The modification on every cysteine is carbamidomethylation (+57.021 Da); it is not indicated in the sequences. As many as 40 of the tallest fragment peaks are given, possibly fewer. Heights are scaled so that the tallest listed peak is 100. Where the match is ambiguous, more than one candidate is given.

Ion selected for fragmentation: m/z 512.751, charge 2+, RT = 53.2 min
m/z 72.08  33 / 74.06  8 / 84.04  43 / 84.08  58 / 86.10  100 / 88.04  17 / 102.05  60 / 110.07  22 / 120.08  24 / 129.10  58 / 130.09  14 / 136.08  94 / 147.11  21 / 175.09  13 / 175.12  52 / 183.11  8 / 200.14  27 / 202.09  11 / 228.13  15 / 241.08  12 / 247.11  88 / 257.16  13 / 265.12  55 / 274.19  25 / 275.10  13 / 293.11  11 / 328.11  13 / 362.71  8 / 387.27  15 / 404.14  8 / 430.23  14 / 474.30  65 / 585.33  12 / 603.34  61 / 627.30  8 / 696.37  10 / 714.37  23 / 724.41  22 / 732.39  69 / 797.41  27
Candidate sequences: {"EYEESLVR": "99%"}
Elemental formula: C44H69N11O17; Share of listed intensity explained: 60%; Observed mass: 1023.487 Da; Stretches of unproven order: E1-Y2
Fragment matches: 86.10 [Imm-L/I], 136.08 [Imm-Y], 732.39 [y6+], 474.30 [y4+], 603.34 [y5+], 102.05 [a1+], 265.12 [a2+], 175.12 [y1+], 84.04 [Imm-E-H2O], 72.08 [Imm-V], 274.19 [y2+], 714.37 [y6-H2O+], 387.27 [y3+], 275.10 [b2-H2O+], 257.16 [y2-NH3+], 585.33 [y5-H2O+], 293.11 [b2+], 404.14 [b3-H2O+]

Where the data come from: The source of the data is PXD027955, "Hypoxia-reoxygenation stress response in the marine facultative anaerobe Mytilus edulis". The biological source of the sample is Mytilus edulis. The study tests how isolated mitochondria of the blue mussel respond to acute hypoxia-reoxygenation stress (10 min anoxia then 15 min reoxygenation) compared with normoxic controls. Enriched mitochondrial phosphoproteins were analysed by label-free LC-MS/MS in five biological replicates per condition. Conditions of this sample: material: digestive gland mitochondria; extract: phosphoprotein enrichment; treatment: normoxic control. The sample was digested using trypsin. Spectra from Q Exactive.